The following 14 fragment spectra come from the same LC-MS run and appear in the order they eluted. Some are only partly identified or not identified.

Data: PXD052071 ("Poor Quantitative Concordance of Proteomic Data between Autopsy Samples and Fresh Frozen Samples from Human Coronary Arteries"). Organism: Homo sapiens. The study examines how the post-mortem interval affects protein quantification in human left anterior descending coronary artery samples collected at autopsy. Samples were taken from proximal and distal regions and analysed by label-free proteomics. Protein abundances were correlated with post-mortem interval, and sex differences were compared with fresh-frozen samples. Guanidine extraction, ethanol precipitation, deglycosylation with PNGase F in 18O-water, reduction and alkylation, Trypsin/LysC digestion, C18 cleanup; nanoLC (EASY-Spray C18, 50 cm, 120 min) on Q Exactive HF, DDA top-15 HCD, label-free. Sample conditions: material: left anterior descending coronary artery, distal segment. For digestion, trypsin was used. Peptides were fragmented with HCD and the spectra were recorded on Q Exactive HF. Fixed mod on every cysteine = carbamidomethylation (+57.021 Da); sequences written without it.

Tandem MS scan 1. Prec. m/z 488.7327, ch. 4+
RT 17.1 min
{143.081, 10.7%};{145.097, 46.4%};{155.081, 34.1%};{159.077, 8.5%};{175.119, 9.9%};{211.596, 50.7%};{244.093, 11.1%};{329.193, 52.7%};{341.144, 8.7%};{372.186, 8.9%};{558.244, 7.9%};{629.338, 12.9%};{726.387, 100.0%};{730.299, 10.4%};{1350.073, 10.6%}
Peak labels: no ion series assigned
Suggested sequence: unknown

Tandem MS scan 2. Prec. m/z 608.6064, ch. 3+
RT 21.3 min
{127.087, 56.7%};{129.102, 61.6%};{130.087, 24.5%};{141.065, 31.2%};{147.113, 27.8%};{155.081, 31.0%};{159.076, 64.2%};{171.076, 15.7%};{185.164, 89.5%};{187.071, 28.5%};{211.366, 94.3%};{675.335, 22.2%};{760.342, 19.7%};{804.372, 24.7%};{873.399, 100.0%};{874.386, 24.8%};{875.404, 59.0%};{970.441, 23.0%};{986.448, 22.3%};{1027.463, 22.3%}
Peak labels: y_1 147.11; y_8 760.34; y_9 873.40; y_10 970.44; y_11 1027.46; b_2 187.07; y_1-H2O 129.10; y_1-NH3 130.09; a_2 159.08
Suggested sequence: GEP[Oxidation]GSAGPQGPP[Oxidation]GPSGEEGK (prob. 35%) or other (prob. 65%)

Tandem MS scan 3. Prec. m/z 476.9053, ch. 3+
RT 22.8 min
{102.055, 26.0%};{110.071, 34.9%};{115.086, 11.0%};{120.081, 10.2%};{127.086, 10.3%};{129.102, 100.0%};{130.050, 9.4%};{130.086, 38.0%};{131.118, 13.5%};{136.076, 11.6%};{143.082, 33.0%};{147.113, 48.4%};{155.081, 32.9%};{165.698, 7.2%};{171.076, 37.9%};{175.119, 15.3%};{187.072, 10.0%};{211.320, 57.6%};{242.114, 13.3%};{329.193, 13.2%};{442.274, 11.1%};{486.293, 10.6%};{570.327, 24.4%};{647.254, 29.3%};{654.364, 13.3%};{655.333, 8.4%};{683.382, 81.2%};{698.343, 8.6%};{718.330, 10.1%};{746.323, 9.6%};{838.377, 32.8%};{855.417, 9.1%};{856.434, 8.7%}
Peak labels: y_1 175.12; y_3 329.19; y_4 442.27; y_6 570.33; y_7 683.38; b_7 647.25; b_8 746.32; a_8 718.33; internal P[Oxidation]GA 242.11
Suggested sequence: GDRGM[Oxidation]GGVP[Oxidation]GALGPR (prob. 40%) or other (prob. 60%)

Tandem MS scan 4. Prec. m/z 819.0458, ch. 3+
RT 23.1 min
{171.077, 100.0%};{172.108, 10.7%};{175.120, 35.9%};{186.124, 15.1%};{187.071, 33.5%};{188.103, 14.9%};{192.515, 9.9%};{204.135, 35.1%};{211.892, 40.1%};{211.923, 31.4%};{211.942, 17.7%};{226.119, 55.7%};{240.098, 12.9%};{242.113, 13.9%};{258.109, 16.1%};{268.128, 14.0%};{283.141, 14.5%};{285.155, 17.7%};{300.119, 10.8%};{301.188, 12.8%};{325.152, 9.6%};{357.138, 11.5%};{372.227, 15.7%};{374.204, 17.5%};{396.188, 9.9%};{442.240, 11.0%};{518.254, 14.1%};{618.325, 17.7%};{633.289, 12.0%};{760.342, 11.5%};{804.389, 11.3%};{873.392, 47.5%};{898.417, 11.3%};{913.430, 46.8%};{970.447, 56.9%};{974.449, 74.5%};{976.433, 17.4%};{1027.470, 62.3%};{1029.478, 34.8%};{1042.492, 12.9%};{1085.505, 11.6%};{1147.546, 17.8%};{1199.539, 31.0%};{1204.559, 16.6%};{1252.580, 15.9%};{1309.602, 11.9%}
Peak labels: y_2 204.14; y_4 374.20; y_6 518.25; y_12 1085.51; y_26++ 1199.54; b_2 187.07; b_3 300.12; b_4 357.14; y_2-H2O 186.12; y_10-NH3 898.42
Suggested sequence: GEP[Oxidation]GPQGHAGAQGPP[Oxidation]GP[Oxidation]P[Oxidation]GINGSP[Oxidation]GGK (prob. 20%) or GEP[Oxidation]GP[Oxidation]QGHAGAQGPP[Oxidation]GPP[Oxidation]GINGSP[Oxidation]GGK (prob. 5%) or GEP[Oxidation]GPQGHAGAQGP[Oxidation]P[Oxidation]GPP[Oxidation]GINGSP[Oxidation]GGK (prob. 5%) or other (prob. 70%)

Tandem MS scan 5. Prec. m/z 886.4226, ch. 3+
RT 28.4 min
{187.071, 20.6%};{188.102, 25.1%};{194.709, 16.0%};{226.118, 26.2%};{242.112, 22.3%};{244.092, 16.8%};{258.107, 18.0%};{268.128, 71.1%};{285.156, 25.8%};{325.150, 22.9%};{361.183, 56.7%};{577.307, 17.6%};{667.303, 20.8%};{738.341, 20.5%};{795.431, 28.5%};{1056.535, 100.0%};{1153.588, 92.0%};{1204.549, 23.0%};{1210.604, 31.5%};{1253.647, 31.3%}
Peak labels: y_3 361.18; y_10 1056.54; y_11 1153.59; y_11++ 577.31; y_12 1210.60; b_2 187.07; b_3 244.09; b_8 667.30; b_9 738.34; internal GPA 226.12; internal P[Oxidation]Q 242.11; internal GPP[Oxidation] 268.13; internal QGV 285.16; internal GGPP[Oxidation] 325.15
Suggested sequence: GEGGPP[Oxidation]GVAGP[Oxidation]P[Oxidation]GGSGPAGPP[Oxidation]GP[Oxidation]QGVKGER (prob. 15%) or GEGGPP[Oxidation]GVAGPP[Oxidation]GGSGP[Oxidation]AGPP[Oxidation]GP[Oxidation]QGVKGER (prob. 15%) or other (prob. 70%)

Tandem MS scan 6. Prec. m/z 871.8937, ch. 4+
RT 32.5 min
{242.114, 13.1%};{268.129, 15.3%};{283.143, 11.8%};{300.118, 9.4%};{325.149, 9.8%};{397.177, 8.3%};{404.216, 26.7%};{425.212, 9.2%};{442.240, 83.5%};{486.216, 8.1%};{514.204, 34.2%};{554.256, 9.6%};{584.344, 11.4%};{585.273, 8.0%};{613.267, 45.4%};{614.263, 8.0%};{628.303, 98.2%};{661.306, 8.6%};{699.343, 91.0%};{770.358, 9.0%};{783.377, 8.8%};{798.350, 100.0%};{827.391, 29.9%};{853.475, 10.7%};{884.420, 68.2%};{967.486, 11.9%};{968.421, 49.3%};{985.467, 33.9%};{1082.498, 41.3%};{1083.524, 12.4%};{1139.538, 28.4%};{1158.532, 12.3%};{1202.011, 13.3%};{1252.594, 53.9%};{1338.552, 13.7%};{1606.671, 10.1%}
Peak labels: y_4 442.24; y_6 628.30; y_7 699.34; y_8 827.39; y_9 884.42; y_10 985.47; y_12 1139.54; y_13 1252.59; b_5 514.20; b_6 613.27; b_8 798.35; b_10 968.42; b_25++ 1202.01; y_4-NH3 425.21; y_5-NH3 554.26; a_6 585.27; a_8 770.36; internal QP[Oxidation] 242.11; internal P[Oxidation]GP 268.13; internal P[Oxidation]GE 300.12; internal GPP[Oxidation]G 325.15
Suggested sequence: GDFGHVGQP[Oxidation]GPP[Oxidation]GEDGERGAEGPP[Oxidation]GPTGQAGEP[Oxidation]GPR (prob. 30%) or other (prob. 70%)

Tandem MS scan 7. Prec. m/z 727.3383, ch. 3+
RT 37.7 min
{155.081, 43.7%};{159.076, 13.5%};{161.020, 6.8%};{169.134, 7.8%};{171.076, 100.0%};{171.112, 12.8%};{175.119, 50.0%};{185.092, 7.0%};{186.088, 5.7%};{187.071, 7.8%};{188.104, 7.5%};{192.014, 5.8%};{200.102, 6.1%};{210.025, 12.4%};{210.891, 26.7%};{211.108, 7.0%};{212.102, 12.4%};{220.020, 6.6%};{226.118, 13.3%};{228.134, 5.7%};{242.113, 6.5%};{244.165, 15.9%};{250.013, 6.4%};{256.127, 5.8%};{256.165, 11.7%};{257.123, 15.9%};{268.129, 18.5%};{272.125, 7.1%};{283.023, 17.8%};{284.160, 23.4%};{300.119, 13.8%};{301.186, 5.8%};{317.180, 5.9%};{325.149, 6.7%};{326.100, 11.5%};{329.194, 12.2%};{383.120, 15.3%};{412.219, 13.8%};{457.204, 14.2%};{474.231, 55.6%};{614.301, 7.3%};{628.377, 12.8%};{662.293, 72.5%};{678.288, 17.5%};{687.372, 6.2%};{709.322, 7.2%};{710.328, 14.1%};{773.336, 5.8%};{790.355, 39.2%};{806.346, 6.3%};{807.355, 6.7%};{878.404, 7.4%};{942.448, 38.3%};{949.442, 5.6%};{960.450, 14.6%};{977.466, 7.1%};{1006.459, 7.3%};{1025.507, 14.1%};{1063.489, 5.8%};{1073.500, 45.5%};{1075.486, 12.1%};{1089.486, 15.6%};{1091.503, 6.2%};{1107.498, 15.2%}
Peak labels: y_1 175.12; y_4 474.23; y_6 662.29; y_7 790.36; y_9 960.45; y_10 1073.50; b_3 200.10; b_4 257.12; b_10 807.36; b_11 878.40; b_12 949.44; b_13 1006.46; b_14 1107.50; y_4-NH3 457.20; y_7-NH3 773.34; y_9-H2O 942.45; b_14-H2O 1089.49; internal GP 155.08; internal GT 159.08; internal GP[Oxidation] 171.08; internal GL 171.11; internal QG 186.09; internal GE 187.07; internal PP[Oxidation] 211.11; internal AGP[Oxidation] 242.11; internal P[Oxidation]GP 268.13; internal GTP[Oxidation] 272.13; internal P[Oxidation]GL 284.16; internal P[Oxidation]GE 300.12; internal GPP[Oxidation]G 325.15; internal P[Oxidation]GLQ 412.22
Suggested sequence: GAAGP[Oxidation]P[Oxidation]GPP[Oxidation]GAAGTP[Oxidation]GLQGMP[Oxidation]GER (prob. 35%) or GAAGPP[Oxidation]GP[Oxidation]P[Oxidation]GAAGTP[Oxidation]GLQGMP[Oxidation]GER (prob. 30%) or other (prob. 35%)

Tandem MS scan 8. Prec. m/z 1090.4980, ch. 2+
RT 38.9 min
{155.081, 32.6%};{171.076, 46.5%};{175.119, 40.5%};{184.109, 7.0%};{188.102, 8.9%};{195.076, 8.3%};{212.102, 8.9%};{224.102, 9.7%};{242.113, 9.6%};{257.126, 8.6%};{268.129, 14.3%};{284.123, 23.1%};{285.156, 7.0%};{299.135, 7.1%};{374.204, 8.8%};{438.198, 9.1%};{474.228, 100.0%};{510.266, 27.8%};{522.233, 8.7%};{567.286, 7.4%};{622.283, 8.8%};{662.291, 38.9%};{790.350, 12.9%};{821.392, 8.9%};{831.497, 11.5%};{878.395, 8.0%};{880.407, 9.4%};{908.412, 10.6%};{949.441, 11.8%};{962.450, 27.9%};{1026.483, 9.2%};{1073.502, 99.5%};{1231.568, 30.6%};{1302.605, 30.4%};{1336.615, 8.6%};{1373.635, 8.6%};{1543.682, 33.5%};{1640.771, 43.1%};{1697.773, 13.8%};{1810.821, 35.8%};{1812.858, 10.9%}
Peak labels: y_1 175.12; y_4 474.23; y_6 662.29; y_7 790.35; y_10 1073.50; y_12 1231.57; y_13 1302.61; y_14 1373.64; y_17 1640.77; y_18 1697.77; y_19 1810.82; y_20++ 962.45; y_22++ 1026.48; b_4 257.13; b_11 878.40; b_12 949.44; b_7-H2O 522.23; internal GP 155.08; internal GP[Oxidation] 171.08; internal AGP[Oxidation] 242.11; internal P[Oxidation]GP 268.13; internal GP[Oxidation]P[Oxidation] 284.12; internal P[Oxidation]GPP[Oxidation]G 438.20
Suggested sequence: GAAGP[Oxidation]P[Oxidation]GPP[Oxidation]GAAGTP[Oxidation]GLQGMP[Oxidation]GER (prob. 35%) or other (prob. 65%)

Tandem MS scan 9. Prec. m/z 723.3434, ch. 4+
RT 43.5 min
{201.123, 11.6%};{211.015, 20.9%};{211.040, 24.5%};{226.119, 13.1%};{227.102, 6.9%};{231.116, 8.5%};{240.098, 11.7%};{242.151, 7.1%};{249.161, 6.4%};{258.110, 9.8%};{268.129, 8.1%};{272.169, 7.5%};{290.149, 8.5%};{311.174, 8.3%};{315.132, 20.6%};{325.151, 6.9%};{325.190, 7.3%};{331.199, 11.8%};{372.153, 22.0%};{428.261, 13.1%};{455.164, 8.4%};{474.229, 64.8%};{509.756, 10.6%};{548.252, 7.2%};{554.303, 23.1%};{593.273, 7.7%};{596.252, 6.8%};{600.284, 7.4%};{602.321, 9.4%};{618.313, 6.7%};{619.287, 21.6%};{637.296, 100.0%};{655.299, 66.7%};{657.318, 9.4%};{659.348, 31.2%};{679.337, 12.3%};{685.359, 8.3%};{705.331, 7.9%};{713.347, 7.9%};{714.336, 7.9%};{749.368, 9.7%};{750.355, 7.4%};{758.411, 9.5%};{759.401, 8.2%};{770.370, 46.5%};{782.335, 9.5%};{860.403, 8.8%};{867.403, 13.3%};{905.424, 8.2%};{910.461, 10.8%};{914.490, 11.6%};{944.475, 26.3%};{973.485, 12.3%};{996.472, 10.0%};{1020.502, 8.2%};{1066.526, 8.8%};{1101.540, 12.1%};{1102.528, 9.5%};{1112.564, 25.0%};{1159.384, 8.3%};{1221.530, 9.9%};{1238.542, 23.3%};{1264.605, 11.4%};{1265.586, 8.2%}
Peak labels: y_4 474.23; y_5 602.32; y_6 659.35; y_7 758.41; y_9 944.48; y_11 1112.56; y_16++ 770.37; b_3 315.13; b_4 372.15; b_13 1238.54; b_27++ 1265.59; y_15-NH3++ 705.33; b_13-NH3 1221.53; internal GPA 226.12; internal GPP[Oxidation] 268.13; internal GPP[Oxidation]G 325.15
Suggested sequence: GEQGPP[Oxidation]GPP[Oxidation]GFQGLP[Oxidation]GP[Oxidation]SGPAGEVGKP[Oxidation]GER (prob. 30%) or other (prob. 70%)

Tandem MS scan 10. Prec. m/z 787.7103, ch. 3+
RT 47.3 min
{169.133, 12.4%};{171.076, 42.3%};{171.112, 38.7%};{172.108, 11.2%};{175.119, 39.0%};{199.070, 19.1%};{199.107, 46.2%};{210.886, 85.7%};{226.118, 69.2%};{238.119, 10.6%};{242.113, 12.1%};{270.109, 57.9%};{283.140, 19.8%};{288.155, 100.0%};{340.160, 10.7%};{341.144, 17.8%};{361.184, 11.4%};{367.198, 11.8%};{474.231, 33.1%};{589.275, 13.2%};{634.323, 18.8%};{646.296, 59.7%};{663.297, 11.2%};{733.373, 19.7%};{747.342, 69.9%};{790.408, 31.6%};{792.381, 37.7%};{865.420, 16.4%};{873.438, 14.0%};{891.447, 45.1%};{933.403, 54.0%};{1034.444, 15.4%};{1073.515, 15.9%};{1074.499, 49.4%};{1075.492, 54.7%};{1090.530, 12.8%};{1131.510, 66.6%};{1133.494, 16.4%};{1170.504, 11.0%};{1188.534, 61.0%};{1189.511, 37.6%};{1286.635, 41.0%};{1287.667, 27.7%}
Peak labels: y_1 175.12; y_3 361.18; y_5 589.28; y_6 646.30; y_7 747.34; y_9 933.40; y_10 1034.44; y_11 1131.51; y_12 1188.53; b_9 792.38; b_10 891.45; y_12-H2O 1170.50; b_3-H2O 238.12; b_10-H2O 873.44; internal GPQ 283.14; internal GPQG 340.16; internal PP[Oxidation]GV 367.20
Suggested sequence: TGPP[Oxidation]GPP[Oxidation]GVVGPQGPTGETGPMGER (prob. 35%) or other (prob. 65%)

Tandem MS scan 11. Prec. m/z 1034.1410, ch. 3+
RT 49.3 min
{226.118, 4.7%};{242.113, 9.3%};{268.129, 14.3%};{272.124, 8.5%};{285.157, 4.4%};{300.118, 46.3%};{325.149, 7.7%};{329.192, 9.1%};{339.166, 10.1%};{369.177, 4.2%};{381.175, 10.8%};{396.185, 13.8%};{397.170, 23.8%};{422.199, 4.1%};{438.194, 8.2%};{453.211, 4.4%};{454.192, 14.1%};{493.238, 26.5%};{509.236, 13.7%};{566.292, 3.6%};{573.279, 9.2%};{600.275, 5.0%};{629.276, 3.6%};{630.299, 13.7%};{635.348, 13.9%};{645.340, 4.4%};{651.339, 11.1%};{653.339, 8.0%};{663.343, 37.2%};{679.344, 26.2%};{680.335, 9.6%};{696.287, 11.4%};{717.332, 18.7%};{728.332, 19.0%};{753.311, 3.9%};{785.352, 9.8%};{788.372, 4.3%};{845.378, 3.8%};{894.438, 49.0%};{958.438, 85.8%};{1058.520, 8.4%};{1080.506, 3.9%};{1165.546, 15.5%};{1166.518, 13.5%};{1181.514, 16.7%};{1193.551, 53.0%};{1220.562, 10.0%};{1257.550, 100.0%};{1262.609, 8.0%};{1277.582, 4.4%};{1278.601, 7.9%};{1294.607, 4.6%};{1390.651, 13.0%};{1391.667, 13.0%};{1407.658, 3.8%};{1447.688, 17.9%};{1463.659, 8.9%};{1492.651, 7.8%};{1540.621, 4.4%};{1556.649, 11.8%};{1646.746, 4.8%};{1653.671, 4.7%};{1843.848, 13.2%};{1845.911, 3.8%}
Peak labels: y_3 329.19; y_5 573.28; y_6 630.30; y_7 717.33; y_8 788.37; y_10 958.44; y_13 1257.55; y_13++ 629.28; y_16 1556.65; b_8 663.34; b_12 1058.52; b_14 1262.61; b_16 1447.69; b_20 1843.85; y_10-CH4SO 894.44; y_12-CH4SO 1080.51; y_13-CH4SO 1193.55; y_16-CH4SO 1492.65; a_8 635.35; internal PGA 226.12; internal GAP[Oxidation] 242.11; internal P[Oxidation]GP 268.13; internal P[Oxidation]GE 300.12; internal GPP[Oxidation]G 325.15; internal PGAP[Oxidation] 339.17; internal P[Oxidation]GPQ 396.19; internal PP[Oxidation]GE 397.17; internal P[Oxidation]GPPG 422.20; internal P[Oxidation]GPPGA 493.24; internal P[Oxidation]GPQGF 600.28
Suggested sequence: GLP[Oxidation]GPPGAP[Oxidation]GPQGFQGPP[Oxidation]GEP[Oxidation]GEP[Oxidation]GASGPM[Oxidation]GPR (prob. 20%) or GLPGPP[Oxidation]GAP[Oxidation]GPQGFQGPP[Oxidation]GEP[Oxidation]GEP[Oxidation]GASGPM[Oxidation]GPR (prob. 20%) or other (prob. 60%)

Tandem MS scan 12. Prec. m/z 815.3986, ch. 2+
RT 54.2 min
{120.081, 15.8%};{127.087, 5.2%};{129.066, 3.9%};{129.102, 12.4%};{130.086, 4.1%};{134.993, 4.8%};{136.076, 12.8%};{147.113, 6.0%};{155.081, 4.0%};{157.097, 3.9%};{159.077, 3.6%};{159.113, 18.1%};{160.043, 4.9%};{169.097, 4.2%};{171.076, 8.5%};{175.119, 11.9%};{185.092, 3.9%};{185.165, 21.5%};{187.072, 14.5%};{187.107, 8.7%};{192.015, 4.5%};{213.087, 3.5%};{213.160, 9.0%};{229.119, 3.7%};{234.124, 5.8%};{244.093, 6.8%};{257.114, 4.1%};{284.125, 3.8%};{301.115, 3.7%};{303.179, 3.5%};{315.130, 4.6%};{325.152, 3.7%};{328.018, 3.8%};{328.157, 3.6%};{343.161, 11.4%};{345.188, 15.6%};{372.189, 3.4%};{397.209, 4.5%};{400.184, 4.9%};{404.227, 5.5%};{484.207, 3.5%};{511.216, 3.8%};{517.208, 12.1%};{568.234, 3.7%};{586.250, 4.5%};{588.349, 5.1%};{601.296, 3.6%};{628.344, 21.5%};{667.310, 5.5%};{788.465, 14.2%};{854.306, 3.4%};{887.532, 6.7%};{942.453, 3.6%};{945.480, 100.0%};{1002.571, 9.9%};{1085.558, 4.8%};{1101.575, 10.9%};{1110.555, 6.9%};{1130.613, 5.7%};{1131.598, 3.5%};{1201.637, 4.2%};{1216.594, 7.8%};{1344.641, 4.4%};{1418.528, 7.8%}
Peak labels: y_1 175.12; y_3 345.19; y_6 628.34; y_9 945.48; y_11 1101.58; y_12 1216.59; y_14 1344.64; b_2 187.07; b_4 343.16; b_7 586.25; y_3-NH3 328.16; b_4-H2O 325.15; b_6-H2O 511.22; b_7-H2O 568.23; b_8-H2O 667.31; a_2 159.08; internal GA 129.07; internal VG-CO 129.10; internal VG 157.10; internal P[Oxidation]G 171.08; internal EV 229.12; internal GAD 244.09; internal GADG 301.12; internal P[Oxidation]GLP[Oxidation] 397.21; internal P[Oxidation]GFP[Oxidation]GL 601.30; imm F 120.08
Suggested sequence: GEVGADGVP[Oxidation]GFP[Oxidation]GLP[Oxidation]GR (prob. 70%) or other (prob. 30%)

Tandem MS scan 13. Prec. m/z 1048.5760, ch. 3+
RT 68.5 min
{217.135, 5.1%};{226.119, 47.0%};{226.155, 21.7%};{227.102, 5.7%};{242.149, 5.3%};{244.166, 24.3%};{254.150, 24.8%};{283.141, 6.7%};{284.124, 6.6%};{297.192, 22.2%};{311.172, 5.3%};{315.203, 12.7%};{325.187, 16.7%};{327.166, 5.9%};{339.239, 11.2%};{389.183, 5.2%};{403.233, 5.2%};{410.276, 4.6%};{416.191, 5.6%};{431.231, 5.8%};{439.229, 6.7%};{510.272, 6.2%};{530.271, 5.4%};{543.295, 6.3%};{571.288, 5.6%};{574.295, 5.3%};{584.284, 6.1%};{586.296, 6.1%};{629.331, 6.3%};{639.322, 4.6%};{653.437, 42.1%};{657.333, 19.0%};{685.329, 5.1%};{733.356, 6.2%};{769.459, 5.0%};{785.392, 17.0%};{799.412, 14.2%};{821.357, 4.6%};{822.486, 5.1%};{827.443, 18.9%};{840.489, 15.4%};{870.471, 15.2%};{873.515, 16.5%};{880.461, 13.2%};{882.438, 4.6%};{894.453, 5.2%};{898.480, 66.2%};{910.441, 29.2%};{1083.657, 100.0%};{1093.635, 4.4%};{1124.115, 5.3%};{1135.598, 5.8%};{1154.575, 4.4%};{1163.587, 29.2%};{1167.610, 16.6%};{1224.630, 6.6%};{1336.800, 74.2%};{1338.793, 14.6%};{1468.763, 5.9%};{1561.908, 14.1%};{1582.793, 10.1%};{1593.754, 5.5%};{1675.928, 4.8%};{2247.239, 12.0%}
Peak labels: y_2 244.17; y_3 315.20; y_6 653.44; y_8 873.52; y_10 1083.66; y_13 1336.80; y_15 1561.91; y_17 1675.93; b_3 226.12; b_4 325.19; b_6 439.23; b_7 510.27; b_8 657.33; b_10 785.39; b_11 898.48; b_14 1167.61; b_15 1224.63; b_17 1468.76; b_19 1582.79; y_2-H2O 226.16; y_3-H2O 297.19; b_8-H2O 639.32; b_11-H2O 880.46; internal AGI 242.15; internal PGV 254.15; internal GPQ 283.14; internal PGVG 311.17; internal P[Oxidation]GVG 327.17; internal PIK 339.24; internal PIKA 410.28; internal PLGY 431.23; internal P[Oxidation]GVGPF 571.29; internal PFGGPQ 584.28
Suggested sequence: APGVGGAFAGIP[Oxidation]GVGPFGGPQPGVPLGYPIKAPK (prob. 70%) or other (prob. 30%)

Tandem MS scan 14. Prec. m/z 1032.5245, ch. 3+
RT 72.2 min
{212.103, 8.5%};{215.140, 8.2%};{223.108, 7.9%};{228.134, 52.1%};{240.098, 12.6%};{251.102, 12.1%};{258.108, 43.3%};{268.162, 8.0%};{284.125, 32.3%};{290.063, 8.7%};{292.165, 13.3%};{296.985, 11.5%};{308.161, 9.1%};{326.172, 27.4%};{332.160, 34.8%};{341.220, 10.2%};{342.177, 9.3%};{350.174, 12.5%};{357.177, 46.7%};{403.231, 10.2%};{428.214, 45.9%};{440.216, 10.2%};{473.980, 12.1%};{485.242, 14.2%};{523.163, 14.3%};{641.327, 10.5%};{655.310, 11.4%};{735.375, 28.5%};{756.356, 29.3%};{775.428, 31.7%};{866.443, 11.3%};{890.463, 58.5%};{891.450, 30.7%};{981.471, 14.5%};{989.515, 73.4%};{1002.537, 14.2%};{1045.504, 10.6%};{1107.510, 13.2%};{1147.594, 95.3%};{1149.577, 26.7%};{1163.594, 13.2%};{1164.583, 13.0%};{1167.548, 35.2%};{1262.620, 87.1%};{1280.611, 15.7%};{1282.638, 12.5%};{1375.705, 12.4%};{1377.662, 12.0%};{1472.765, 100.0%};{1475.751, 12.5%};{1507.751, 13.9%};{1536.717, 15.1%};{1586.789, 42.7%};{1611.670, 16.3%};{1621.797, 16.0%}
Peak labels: y_3 403.23; y_7 775.43; y_8 890.46; y_9 989.52; y_11 1147.59; y_12 1262.62; y_13 1375.71; y_14 1472.77; y_15 1586.79; b_2 251.10; b_3 350.17; b_5 641.33; b_6 756.36; b_9 981.47; b_10 1167.55; b_11 1280.61; b_13 1507.75; b_14 1621.80; y_24-NH3++ 1282.64; b_3-H2O 332.16; b_12-NH3 1377.66; a_2 223.11; internal NP 212.10; internal LN 228.13; internal DPA 284.13; internal YK 292.17; internal PIN[Deamidated] 326.17; internal LNI 341.22; internal NIN 342.18; internal NPIN[Deamidated] 440.22
Suggested sequence: YSVYKDPAGWLNINPIN[Deamidated]GTVDTTAVLDR isolated at M+2 (prob. 90%)
Elemental formula: C139H213N35O45 | Monoisotopic mass: 3092.5455 Da | Stretches of unproven order: Y1-S2, Y4-K5, P7-G9, N12-I13, G18-T19, T22-V25, L26-R28